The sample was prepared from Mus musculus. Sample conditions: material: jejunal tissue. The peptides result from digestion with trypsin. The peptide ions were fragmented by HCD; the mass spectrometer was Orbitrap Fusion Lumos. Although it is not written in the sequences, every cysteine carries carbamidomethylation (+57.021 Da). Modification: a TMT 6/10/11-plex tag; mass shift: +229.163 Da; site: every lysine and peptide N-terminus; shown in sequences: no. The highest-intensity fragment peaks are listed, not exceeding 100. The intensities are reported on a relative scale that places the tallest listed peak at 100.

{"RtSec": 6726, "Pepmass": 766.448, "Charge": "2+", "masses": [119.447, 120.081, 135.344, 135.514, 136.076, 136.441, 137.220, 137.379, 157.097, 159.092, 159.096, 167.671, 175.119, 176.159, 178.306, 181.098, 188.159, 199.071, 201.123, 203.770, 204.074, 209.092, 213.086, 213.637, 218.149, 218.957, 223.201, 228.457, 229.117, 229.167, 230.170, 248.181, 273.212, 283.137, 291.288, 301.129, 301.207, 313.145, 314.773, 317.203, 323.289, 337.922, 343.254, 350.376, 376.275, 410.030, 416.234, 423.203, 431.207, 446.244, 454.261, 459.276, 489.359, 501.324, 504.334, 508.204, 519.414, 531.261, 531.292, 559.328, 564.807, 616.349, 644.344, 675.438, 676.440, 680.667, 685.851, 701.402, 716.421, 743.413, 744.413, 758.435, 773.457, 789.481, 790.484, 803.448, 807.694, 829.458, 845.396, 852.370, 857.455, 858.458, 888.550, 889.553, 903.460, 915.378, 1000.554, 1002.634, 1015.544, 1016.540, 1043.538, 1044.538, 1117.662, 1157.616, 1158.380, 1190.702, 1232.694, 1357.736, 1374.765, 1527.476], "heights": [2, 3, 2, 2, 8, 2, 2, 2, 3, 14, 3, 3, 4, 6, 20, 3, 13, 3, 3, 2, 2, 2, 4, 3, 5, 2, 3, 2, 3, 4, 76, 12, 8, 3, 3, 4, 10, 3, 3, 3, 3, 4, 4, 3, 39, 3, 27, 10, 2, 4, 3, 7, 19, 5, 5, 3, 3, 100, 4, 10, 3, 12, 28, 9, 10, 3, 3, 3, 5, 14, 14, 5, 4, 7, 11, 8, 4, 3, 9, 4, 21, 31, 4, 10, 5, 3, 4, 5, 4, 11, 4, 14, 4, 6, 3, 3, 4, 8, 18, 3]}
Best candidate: ADDIVNWLK
Confidence: 99%
Molecular formula: C65[13C]8H116N14[15N]2O19
Calculated mass: 1530.8812 Da
Intensity explained: 49%
Cleavages seen: 8 of 8
From protein: Protein disulfide-isomerase (P4hb, P09103)
Location: 124-132
Neutral mass: 1530.881 Da
Termini: one end was not made by the enzyme
Peak identities: 376.275: y1+ +K, 489.359: y2+ +L, 675.438: y3+ +W, 789.481: y4+ +N, 888.550: y5+ +V, 501.324: y6++ +I, 616.349: y8++ +DD, 301.207: b1+ +A, 416.234: b2+ +D, 531.261: b3+ +D, 644.344: b4+ +I, 743.413: b5+ +V, 857.455: b6+ +N, 1043.538: b7+ +W, 273.212: a1+, 829.458: a6+, 1015.544: a7+, 159.092: Imm-W, 230.170: whole tag